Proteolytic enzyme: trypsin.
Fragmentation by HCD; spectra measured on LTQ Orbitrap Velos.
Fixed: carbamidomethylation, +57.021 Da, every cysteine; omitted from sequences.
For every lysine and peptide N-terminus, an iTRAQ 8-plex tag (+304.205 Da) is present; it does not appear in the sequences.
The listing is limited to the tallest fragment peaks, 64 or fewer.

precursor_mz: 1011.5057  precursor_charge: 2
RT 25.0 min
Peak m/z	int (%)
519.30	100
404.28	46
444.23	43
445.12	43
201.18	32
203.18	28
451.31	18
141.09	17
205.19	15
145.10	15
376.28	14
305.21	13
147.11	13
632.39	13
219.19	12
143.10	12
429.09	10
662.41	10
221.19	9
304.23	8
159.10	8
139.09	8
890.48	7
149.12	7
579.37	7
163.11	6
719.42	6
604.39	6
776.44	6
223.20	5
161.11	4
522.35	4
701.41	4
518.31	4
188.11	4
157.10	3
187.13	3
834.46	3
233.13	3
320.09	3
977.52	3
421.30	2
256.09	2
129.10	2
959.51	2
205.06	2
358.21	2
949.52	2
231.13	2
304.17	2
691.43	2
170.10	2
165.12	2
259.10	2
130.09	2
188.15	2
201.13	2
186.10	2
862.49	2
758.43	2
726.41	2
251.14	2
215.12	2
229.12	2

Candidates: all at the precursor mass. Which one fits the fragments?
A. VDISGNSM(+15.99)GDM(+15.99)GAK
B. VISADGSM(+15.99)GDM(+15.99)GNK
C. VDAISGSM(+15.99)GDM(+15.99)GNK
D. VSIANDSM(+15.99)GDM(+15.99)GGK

A = VDISGNSM(+15.99)GDM(+15.99)GAK.

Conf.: 99%
Fragment assignments:
259.10 int. SGN
305.21 whole tag
320.09 int. M(+15.99)GD
376.28 a1+
404.28 b1+
451.31 y1+
519.30 b2+
522.35 y2+
579.37 y3+
604.39 a3+
632.39 b3+
662.41 y4-CH4SO+
691.43 a4+
701.41 b4-H2O+
719.42 b4+
726.41 y4+
758.43 b5-H2O+
776.44 b5+
834.46 y6-CH4SO+
862.49 a6+
890.48 b6+
949.52 a7+
959.51 b7-H2O+
977.52 b7+